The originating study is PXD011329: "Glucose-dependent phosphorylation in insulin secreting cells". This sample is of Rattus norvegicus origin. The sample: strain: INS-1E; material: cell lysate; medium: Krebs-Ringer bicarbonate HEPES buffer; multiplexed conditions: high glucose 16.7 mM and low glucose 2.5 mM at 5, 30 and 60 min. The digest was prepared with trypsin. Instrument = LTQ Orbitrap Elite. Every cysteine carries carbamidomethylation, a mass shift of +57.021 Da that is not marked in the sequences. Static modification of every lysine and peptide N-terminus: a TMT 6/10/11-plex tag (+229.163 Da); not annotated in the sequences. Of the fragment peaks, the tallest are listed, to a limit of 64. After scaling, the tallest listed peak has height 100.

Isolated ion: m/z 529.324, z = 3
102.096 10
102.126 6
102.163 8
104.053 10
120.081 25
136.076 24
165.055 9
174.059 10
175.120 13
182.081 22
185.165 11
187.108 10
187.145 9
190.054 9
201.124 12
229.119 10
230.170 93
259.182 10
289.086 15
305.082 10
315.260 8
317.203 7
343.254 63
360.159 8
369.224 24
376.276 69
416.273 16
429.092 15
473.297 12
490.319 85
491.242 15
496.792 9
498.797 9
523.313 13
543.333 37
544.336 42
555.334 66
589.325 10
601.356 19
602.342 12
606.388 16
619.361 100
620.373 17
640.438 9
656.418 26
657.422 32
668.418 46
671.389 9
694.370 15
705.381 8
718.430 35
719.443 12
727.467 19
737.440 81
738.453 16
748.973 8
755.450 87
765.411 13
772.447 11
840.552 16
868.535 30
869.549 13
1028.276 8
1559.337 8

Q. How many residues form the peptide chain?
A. 10 amino acid residues.

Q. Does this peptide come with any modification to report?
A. No modifications to list.

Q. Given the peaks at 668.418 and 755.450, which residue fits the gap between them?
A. The separation is 87.032, consistent with serine (S) at residue mass 87.032.

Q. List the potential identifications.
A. {"LPDLSLVENK": "99%"}

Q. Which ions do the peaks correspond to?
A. internal-LS 201.124 | internal-DL 229.119 | intact tag 230.170 | a1 315.260 | b1 343.254 | y1 376.276 | y2-NH3 473.297 | y2 490.319 | b3 555.334 | y3-H2O 601.356 | y3 619.361 | b4 668.418 | y4 718.430 | b5-H2O 737.440 | b5 755.450 | b6 868.535

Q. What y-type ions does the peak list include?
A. y1, y2, y3 and y4.

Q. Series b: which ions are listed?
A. b1, b3, b4, b5 and b6.